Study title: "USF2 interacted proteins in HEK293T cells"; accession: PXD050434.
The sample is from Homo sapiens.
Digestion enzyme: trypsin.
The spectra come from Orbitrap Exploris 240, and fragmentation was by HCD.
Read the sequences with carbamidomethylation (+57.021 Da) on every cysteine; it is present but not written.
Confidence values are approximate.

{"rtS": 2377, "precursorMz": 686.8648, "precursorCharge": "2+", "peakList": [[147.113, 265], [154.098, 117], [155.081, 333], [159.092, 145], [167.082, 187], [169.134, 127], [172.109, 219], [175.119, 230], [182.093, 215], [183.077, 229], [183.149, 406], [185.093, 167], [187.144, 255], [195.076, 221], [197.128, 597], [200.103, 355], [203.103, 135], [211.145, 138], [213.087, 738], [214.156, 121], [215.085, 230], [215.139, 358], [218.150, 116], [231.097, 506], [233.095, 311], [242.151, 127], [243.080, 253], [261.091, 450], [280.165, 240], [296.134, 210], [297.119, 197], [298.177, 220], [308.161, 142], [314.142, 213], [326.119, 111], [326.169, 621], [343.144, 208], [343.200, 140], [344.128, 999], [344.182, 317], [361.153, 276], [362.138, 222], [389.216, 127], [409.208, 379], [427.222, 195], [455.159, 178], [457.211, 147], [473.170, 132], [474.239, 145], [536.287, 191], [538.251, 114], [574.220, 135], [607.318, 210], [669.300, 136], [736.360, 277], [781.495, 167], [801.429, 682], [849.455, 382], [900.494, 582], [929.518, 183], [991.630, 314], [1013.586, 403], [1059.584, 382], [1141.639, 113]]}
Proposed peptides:
1. QANPILEAFGNAK 75%
2. QANPLLEAFGNAK 25%
Neutral mass: 1371.715 Da
Peaks accounted for for the leading candidate: 147.113 [y1 +K], 218.150 [y2 +A], 389.216 [y4 +GN], 536.287 [y5 +F], 607.318 [y6 +A], 736.360 [y7 +E], 849.455 [y8 +L], 1059.584 [y10 +PI], 200.103 [b2 +QA], 314.142 [b3 +N], 182.093 [b2-H2O], 183.077 [b2-NH3], 296.134 [b3-H2O], 297.119 [b3-NH3], 172.109 [a2]